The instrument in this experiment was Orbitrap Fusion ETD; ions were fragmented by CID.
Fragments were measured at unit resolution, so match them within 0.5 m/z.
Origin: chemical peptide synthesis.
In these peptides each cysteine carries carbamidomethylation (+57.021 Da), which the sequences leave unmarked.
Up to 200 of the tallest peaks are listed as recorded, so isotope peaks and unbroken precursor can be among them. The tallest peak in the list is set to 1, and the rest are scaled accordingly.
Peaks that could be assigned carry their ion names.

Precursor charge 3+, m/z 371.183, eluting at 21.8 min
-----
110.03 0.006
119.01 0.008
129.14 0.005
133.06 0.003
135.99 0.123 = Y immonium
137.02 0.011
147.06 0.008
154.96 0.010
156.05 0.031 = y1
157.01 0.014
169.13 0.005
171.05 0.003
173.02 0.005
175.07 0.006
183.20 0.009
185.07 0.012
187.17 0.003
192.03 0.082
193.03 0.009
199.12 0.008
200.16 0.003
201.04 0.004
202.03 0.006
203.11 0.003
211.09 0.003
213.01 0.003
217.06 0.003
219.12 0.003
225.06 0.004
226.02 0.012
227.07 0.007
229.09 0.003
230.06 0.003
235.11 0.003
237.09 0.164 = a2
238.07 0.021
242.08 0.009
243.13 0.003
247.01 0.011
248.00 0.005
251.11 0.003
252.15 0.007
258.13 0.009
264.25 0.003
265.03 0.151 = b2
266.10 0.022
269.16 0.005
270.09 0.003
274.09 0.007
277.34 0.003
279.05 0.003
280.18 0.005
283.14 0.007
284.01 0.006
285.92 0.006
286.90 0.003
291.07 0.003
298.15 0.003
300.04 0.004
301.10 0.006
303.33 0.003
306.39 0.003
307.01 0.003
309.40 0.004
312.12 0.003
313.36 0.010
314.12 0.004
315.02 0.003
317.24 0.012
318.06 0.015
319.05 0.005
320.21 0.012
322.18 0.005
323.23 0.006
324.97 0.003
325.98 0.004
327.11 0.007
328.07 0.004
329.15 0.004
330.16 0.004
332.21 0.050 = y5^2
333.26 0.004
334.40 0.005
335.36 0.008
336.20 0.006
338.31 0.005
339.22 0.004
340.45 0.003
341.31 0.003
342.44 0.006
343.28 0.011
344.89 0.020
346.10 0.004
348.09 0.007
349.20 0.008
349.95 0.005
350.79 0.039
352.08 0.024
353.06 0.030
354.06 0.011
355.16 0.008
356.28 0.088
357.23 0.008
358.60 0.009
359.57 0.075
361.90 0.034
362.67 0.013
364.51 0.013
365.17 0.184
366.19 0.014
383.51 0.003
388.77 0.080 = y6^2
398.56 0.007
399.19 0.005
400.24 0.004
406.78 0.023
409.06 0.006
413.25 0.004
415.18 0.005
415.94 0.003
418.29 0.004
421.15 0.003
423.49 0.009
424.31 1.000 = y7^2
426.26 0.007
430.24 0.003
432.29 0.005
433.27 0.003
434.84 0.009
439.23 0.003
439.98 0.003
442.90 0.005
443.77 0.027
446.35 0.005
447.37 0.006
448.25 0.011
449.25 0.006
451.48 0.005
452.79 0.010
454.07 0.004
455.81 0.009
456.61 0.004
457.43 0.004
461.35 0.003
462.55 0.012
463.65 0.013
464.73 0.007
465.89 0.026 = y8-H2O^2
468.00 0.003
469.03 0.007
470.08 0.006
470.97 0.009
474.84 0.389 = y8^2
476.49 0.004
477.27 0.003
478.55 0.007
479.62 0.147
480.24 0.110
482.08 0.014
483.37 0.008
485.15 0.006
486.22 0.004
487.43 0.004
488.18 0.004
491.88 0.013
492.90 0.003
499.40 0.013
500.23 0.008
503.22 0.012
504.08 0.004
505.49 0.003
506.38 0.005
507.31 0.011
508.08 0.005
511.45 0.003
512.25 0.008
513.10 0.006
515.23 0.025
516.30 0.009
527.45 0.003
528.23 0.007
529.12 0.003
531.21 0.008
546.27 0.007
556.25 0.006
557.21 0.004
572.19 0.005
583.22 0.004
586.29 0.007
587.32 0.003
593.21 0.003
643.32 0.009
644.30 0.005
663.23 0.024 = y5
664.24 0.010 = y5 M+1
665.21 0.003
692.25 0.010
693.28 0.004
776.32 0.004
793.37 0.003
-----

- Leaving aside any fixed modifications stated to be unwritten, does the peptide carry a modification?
  No modifications to list.

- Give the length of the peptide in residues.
  Length: 9 residues.

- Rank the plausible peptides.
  {"YTALCHPLH": "high"}

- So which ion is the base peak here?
  That's y7^2 at m/z 424.31, in other words the last 7 residues (ALCHPLH), charge 2+.

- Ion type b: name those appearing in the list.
  b2.

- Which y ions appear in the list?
  y1, y5, y6, y7 and y8.

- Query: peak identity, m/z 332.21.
  The ion at m/z 332.21 is y5^2, corresponding to the last 5 residues (CHPLH), charge 2+.